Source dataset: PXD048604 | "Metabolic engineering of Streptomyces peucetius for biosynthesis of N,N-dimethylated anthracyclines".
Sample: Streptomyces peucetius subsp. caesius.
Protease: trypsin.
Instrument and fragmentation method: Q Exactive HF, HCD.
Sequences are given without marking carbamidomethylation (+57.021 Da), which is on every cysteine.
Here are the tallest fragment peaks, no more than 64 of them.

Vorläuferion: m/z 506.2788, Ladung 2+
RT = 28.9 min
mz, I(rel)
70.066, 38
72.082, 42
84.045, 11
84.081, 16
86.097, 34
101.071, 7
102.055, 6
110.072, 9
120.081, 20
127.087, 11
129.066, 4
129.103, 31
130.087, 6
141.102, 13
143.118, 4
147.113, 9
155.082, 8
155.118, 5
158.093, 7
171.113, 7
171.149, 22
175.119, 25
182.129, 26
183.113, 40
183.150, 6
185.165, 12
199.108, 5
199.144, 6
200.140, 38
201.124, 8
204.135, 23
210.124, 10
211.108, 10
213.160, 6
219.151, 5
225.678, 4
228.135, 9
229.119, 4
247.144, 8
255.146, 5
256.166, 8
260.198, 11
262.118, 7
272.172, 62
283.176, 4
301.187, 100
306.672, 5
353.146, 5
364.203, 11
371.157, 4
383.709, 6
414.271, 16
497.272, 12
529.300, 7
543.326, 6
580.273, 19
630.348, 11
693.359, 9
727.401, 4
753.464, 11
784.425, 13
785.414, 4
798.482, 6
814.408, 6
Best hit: not identified